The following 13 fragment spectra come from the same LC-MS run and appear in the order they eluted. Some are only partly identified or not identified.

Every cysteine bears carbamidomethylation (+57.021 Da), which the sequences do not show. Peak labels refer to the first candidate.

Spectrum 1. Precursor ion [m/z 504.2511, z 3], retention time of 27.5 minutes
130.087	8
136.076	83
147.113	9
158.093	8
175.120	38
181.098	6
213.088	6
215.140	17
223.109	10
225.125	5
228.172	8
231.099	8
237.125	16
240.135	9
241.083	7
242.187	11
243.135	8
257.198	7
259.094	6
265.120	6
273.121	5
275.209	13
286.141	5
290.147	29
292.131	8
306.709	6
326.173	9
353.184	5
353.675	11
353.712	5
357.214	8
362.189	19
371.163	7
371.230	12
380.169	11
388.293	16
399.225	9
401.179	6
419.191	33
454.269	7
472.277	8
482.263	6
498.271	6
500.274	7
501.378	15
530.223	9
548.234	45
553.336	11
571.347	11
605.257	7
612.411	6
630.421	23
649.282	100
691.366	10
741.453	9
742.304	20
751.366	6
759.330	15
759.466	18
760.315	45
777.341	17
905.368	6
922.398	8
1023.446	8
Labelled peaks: 175.120 = y1; 290.147 = y2; 419.191 = y3; 548.234 = y4; 649.282 = y5; 777.341 = y6; 228.172 = b2; 357.214 = b3; 571.347 = b5; 482.263 = b8²⁺; 158.093 = y1-NH3; 273.121 = y2-NH3; 401.179 = y3-H2O; 530.223 = y4-H2O; 759.330 = y6-H2O; 760.315 = y6-NH3; 380.169 = y6-H2O²⁺; 922.398 = y7-H2O; 1023.446 = y8-H2O; 553.336 = b5-H2O; 213.088 = int. TE-H2O; 215.140 = int. LT; 225.125 = int. EL-H2O; 231.099 = int. TE; 237.125 = int. TY-CO; 241.083 = int. EE-H2O; 243.135 = int. EL; 259.094 = int. EE; 265.120 = int. TY; 292.131 = int. YQ; 371.230 = int. KEL; 472.277 = int. KELT; 136.076 = imm Y
Best match: VKELTYQTEEDR (confident, 99%)
Order not fixed by the main ion series: V1-K2, L4-T5

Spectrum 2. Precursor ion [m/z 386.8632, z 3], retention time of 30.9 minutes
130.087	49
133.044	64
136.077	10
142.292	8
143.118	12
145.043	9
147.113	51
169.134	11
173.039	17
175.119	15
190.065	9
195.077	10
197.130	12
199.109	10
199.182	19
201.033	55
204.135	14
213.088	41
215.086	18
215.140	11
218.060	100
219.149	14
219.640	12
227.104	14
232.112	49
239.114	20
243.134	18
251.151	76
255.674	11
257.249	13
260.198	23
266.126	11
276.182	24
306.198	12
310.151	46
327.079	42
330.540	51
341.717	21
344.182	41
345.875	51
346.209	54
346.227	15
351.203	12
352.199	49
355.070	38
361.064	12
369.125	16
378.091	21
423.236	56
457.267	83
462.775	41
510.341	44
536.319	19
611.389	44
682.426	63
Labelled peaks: 147.113 = y1; 260.198 = y2; 510.341 = y4; 255.674 = y4²⁺; 611.389 = y5; 306.198 = y5²⁺; 682.426 = y6; 341.717 = y6²⁺; 218.060 = b2; 378.091 = b3; 130.087 = y1-NH3; 133.044 = a1; 190.065 = a2; 310.151 = int. ATH; 352.199 = int. THL; 423.236 = int. ATHL
Best match: CGCVATHLLK (confident, 99%)
From protein: Titin (Ttn, A2ASS6)
Species: Mus musculus
Order not fixed by the main ion series: C1-G2, H7-L8

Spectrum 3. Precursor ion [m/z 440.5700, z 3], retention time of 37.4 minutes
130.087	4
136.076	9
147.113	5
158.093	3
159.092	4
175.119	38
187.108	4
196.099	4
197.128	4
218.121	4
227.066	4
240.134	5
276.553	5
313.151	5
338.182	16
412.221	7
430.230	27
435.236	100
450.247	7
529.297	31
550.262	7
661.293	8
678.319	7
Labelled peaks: 175.119 = y1; 338.182 = y2; 435.236 = y3; 218.121 = y3²⁺; 550.262 = y4; 678.319 = y5; 430.230 = b4; 529.297 = b5; 158.093 = y1-NH3; 661.293 = y5-NH3; 313.151 = b3-H2O; 412.221 = b4-H2O; 136.076 = imm Y
Best match: SDKVVIQDPYR (confident, 99%)
From protein: Titin (Ttn, A2ASS6)
Species: Mus musculus
Order not fixed by the main ion series: S1-V4

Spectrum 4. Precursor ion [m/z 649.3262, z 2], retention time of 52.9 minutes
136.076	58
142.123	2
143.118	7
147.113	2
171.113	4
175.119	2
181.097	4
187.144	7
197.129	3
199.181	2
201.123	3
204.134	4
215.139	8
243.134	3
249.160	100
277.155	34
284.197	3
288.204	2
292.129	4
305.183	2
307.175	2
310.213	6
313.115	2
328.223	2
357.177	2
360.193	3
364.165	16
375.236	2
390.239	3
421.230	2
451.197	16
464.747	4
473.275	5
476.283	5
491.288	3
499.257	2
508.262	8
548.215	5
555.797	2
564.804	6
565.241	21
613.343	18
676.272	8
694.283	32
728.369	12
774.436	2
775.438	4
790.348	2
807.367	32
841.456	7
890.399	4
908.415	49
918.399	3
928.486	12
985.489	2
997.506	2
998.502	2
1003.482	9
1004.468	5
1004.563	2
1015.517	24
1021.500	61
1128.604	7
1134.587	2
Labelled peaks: 147.113 = y1; 204.134 = y2; 364.165 = y3; 451.197 = y4; 565.241 = y5; 694.283 = y6; 807.367 = y7; 908.415 = y8; 1021.500 = y9; 1134.587 = y10; 277.155 = b2; 390.239 = b3; 491.288 = b4; 548.215 = y5-NH3; 676.272 = y6-H2O; 790.348 = y7-NH3; 890.399 = y8-H2O; 1003.482 = y9-H2O; 1004.468 = y9-NH3; 473.275 = b4-H2O; 249.160 = a2; 187.144 = int. LT-CO; 197.129 = int. LT-H2O; 215.139 = int. LT; 243.134 = int. LE; 310.213 = int. ILT-H2O; 328.223 = int. ILT; 357.177 = int. LEN; 136.076 = imm Y
Best match: YILTLENSCGK (confident, 99%)
From protein: Titin (Ttn, A2ASS6)
Species: Mus musculus
Order not fixed by the main ion series: none
Likely co-fragmented peptide: GLLSSLDHTSIR/2 at m/z 649.86, with 171.113 = b2; 175.119 = y1; 284.197 = b3; 288.204 = y2; 375.236 = y3; 476.283 = y4; 613.343 = y5; 728.369 = y6; 841.456 = y7; 928.486 = y8; 1015.517 = y9; 1128.604 = y10

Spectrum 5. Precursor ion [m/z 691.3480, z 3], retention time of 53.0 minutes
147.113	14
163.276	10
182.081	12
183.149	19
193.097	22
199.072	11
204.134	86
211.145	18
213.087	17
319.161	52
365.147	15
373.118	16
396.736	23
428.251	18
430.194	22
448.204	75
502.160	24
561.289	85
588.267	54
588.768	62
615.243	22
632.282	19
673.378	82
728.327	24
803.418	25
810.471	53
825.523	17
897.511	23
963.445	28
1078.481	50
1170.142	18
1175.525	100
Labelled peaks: 147.113 = y1; 204.134 = y2; 319.161 = y3; 448.204 = y4; 561.289 = y5; 803.418 = y7; 963.445 = y8; 1078.481 = y9; 1175.525 = y10; 588.267 = y10²⁺; 428.251 = b4; 810.471 = b8; 897.511 = b9; 430.194 = y4-H2O; 396.736 = b8-H2O²⁺; 183.149 = int. PL-CO; 211.145 = int. PL; 213.087 = int. PD; 373.118 = int. PDC; 502.160 = int. PDCE; 615.243 = int. PDCEI; 728.327 = int. PDCEII; 588.768 = y10²⁺ 13C
Best match: LKGEPLTASPDCEIIEDGK (confident, 99%)
From protein: Titin (Ttn, A2ASS6)
Species: Mus musculus
Order not fixed by the main ion series: L1-E4, P5-A8, E13-I14

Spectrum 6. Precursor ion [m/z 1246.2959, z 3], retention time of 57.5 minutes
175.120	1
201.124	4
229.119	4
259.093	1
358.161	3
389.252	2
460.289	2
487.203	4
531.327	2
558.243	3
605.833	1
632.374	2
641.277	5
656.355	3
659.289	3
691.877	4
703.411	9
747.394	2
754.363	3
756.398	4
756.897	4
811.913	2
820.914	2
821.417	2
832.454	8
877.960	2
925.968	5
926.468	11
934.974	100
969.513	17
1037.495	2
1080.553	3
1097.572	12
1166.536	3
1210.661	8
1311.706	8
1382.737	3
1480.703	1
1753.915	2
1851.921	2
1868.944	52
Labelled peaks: 175.120 = y1; 821.417 = b15²⁺; 877.960 = b16²⁺; 1868.944 = b17; 934.974 = b17²⁺; 558.243 = y9-NH3²⁺; 1097.572 = b10-H2O; 1851.921 = b17-NH3; 925.968 = b17-H2O²⁺; 926.468 = b17-NH3²⁺
Best match: KENAEVFIPSKPDSVLNPQPPAVFPEQERACSR (tentative, 60%)

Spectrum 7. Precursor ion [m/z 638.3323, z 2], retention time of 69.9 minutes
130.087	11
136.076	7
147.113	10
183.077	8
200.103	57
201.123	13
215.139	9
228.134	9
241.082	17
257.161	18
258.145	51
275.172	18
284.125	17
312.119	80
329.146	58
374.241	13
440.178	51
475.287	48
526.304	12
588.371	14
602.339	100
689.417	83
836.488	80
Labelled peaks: 147.113 = y1; 275.172 = y2; 374.241 = y3; 475.287 = y4; 588.371 = y5; 689.417 = y6; 836.488 = y7; 241.082 = b2; 312.119 = b3; 440.178 = b4; 130.087 = y1-NH3; 257.161 = y2-H2O; 258.145 = y2-NH3; 284.125 = a3; 200.103 = int. AQ; 201.123 = int. TV; 215.139 = int. TL; 228.134 = int. VQ; 329.146 = int. EAQ
Best match: [-17.0265]-QEAQFTLTVQK (confident, 99%)
From protein: Titin (Ttn, A2ASS6)
Species: Mus musculus
Order not fixed by the main ion series: Q1-E2

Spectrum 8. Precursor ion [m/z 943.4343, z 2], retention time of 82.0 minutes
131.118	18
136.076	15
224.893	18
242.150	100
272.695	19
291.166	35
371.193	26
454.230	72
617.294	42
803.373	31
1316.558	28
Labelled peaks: 291.166 = y3; 454.230 = y4; 617.294 = y5; 803.373 = y6; 242.150 = b2; 371.193 = b3; 136.076 = imm Y
Best match: LQESISDFYWYYSGK (fairly confident, 90%)
Order not fixed by the main ion series: L1-Q2, S4-Y9, S13-K15

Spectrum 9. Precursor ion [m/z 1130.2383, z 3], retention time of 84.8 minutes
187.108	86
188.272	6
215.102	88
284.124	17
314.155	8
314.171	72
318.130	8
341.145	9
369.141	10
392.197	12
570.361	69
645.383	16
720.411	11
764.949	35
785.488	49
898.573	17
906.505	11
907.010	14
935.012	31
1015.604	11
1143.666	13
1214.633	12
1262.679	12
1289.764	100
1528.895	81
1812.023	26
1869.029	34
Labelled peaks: 570.361 = y5; 785.488 = y7; 898.573 = y8; 1289.764 = y11; 645.383 = y11²⁺; 1528.895 = y14; 764.949 = y14²⁺; 906.505 = y17²⁺; 1869.029 = y18; 935.012 = y18²⁺; 215.102 = b2; 314.171 = b3; 187.108 = a2; 284.124 = int. PGE; 318.130 = int. TDT; 341.145 = int. GPGE; 392.197 = int. PFF; 720.411 = int. PFFISK; 907.010 = y17²⁺ 13C
Best match: DVVMTDTSITEEQAGPGEPAAPFFISKPVVQK (fairly confident, 90%)
From protein: Titin (Ttn, A2ASS6)
Species: Mus musculus
Order not fixed by the main ion series: D1-V2, M4-A14, P16-E18, P19-A21, P22-F24, S26-K27, P28-K32

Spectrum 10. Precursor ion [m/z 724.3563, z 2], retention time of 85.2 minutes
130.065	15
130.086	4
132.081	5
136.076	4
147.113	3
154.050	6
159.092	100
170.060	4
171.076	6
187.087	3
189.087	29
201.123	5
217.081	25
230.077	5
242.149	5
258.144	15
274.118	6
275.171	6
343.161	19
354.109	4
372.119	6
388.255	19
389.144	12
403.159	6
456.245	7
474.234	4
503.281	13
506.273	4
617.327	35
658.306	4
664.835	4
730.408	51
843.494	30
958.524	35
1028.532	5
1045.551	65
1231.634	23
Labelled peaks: 147.113 = y1; 275.171 = y2; 388.255 = y3; 503.281 = y4; 617.327 = y5; 730.408 = y6; 843.494 = y7; 958.524 = y8; 1045.551 = y9; 1231.634 = y10; 217.081 = b2; 403.159 = b3; 130.086 = y1-NH3; 258.144 = y2-NH3; 1028.532 = y9-NH3; 189.087 = a2; 230.077 = int. ND; 242.149 = int. LQ; 274.118 = int. WS; 343.161 = int. LND; 389.144 = int. WSD; 456.245 = int. DLLN; 159.092 = imm W
Best match: SEWSDLLNDLQK (confident, 99%)
From protein: ATP-dependent 6-phosphofructokinase, muscle type (Pfkm, P47857)
Species: Mus musculus
Order not fixed by the main ion series: S1-E2

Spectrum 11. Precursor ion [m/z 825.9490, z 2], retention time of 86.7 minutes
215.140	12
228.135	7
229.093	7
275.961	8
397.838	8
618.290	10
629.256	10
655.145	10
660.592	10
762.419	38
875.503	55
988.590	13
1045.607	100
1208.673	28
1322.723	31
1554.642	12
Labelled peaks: 762.419 = y6; 875.503 = y7; 988.590 = y8; 1045.607 = y9; 1208.673 = y10; 1322.723 = y11; 215.140 = b2; 229.093 = int. NN
Best match: ITNNYGLLTLEIMR (confident, 99%)
From protein: Myomesin-3 (Myom3, A2ABU4)
Species: Mus musculus
Order not fixed by the main ion series: I1-T2, T9-R14

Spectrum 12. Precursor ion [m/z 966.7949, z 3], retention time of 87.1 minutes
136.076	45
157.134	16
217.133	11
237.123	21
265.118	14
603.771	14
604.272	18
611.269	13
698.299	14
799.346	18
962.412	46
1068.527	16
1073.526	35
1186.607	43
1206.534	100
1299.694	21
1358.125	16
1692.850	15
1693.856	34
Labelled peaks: 611.269 = y5; 698.299 = y6; 799.346 = y7; 962.412 = y8; 1206.534 = y10; 603.771 = y10²⁺; 1073.526 = b9; 1186.607 = b10; 1299.694 = b11; 1692.850 = b14; 157.134 = a2; 237.123 = int. TY-CO; 265.118 = int. TY; 136.076 = imm Y; 604.272 = y10²⁺ 13C
Best match: AIYDIERPDLITYEPFYTSGYEDK (fairly confident, 90%)
From protein: Actin-binding LIM protein 1 (Ablim1, Q8K4G5)
Species: Mus musculus
Order not fixed by the main ion series: A1-D9, T12-E14, P15-F16, G20-K24

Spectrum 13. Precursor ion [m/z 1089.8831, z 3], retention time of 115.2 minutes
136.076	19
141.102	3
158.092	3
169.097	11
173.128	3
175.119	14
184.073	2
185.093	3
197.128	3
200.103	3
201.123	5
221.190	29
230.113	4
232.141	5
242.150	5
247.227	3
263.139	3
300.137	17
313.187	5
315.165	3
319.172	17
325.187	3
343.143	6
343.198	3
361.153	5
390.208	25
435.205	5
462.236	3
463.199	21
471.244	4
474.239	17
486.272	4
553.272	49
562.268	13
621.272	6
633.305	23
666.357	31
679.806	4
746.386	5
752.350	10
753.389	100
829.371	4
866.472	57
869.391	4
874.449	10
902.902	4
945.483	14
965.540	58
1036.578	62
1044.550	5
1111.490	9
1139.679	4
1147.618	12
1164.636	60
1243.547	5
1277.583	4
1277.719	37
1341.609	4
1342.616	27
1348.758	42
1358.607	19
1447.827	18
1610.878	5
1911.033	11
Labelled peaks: 175.119 = y1; 232.141 = y2; 319.172 = y3; 390.208 = y4; 553.272 = y5; 666.357 = y6; 753.389 = y7; 866.472 = y8; 965.540 = y9; 1036.578 = y10; 1164.636 = y11; 1277.719 = y12; 1348.758 = y13; 1447.827 = y14; 1610.878 = y15; 361.153 = b3; 474.239 = b4; 752.350 = b6; 1243.547 = b10; 1342.616 = b11; 158.092 = y1-NH3; 1147.618 = y11-NH3; 343.143 = b3-H2O; 1111.490 = b9-H2O; 141.102 = int. PA-CO; 169.097 = int. PA; 173.128 = int. LS-CO; 197.128 = int. VP; 200.103 = int. QA; 201.123 = int. LS; 230.113 = int. TQ; 242.150 = int. QI; 263.139 = int. YV; 313.187 = int. AIQ; 325.187 = int. TQI-H2O; 343.198 = int. TQI; 462.236 = int. TFNV; 136.076 = imm Y
Best match: MTQIMFETFNVPAM[+15.9949]YVAIQAVLSLYASGR (confident, 98%)
Order not fixed by the main ion series: M1-Q3, M5-F6, E7-N10, P12-M14

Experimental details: Organism: Mus musculus. Sample conditions: material: soleus muscle fiber sarcoplasm, laser-microdissected; extract: tryptic digest. The proteins had been digested by trypsin. Spectra were acquired on Q Exactive.